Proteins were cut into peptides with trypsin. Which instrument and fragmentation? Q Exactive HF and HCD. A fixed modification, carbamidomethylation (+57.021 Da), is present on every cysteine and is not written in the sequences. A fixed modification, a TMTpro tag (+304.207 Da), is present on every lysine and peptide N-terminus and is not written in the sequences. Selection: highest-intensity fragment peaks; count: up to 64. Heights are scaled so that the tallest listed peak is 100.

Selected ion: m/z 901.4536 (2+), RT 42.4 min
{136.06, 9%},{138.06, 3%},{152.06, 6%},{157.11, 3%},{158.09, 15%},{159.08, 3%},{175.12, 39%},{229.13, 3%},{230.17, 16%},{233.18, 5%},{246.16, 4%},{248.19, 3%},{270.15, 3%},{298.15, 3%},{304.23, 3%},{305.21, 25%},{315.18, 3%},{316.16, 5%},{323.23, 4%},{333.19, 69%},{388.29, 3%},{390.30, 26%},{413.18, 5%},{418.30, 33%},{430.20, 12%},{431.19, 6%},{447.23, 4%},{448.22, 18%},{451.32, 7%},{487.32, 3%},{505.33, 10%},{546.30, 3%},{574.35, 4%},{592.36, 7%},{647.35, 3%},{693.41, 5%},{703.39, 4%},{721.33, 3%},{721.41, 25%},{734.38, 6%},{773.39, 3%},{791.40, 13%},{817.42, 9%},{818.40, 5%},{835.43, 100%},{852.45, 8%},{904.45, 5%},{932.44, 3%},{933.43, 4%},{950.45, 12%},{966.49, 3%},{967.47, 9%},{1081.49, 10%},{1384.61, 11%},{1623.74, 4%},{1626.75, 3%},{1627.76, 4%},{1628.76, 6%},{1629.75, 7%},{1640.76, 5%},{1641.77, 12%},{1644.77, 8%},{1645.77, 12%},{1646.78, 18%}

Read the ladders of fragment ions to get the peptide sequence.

Precursor at m/z 901.4536 and 2+, hence neutral mass 1800.893 Da.

From a start of water plus a proton (19.018), the y ions read from the C-terminal end:
y1 175.12: +156.10 = R
y2 246.16: +71.04 = A
y3 333.19: +87.03 = S
y4 447.23: +114.04 = N
y5 546.30: +99.07 = V
y6 647.35: +101.05 = T
y7 734.38: +87.03 = S
y8 835.43: +101.05 = T
y9 950.45: +115.02 = possibly D
y10 1081.49: +131.04 = M
y? 1384.61: +303.12 = a gap that may be M(+15.99) + R (this step gives no order)
End of the y ladder to MH+: 417.29 = L/I with the terminal +304.21

Starting from a proton (1.007), the b series reads from the N-terminus:
b1 418.30: +417.29 = L/I with the terminal +304.21
b2 505.33: +87.03 = S
b3 592.36: +87.03 = S
b4 721.41: +129.05 = E
b5 852.45: +131.04 = M
b6 967.47: +115.02 = possibly D

That gives LSSEM[115.02]TSTVNSAR; these steps do not settle the rest. L stands for leucine or isoleucine, which have the same mass.

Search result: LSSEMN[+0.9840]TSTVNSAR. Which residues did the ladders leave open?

115.02: N[+0.9840], 115.027 by calculation
Peptide mass: 1800.885 Da (calculated).

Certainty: high, 99%
Peak assignments: 157.11 y1-H2O; 158.09 y1-NH3; 159.08 int(SA); 175.12 y1; 229.13 y2-NH3; 246.16 y2; 305.21 tag ion; 315.18 y3-H2O; 316.16 y3-NH3; 333.19 y3; 390.30 a1; 418.30 b1; 430.20 y4-NH3; 447.23 y4; 487.32 b2-H2O; 505.33 b2; 546.30 y5; 574.35 b3-H2O; 592.36 b3; 647.35 y6; 693.41 a4; 703.39 b4-H2O; 721.41 b4; 734.38 y7; 817.42 y8-H2O; 818.40 y8-NH3; 835.43 y8; 852.45 b5; 932.44 y9-H2O; 933.43 y9-NH3; 950.45 y9; 967.47 b6; 1081.49 y10; 1384.61 y13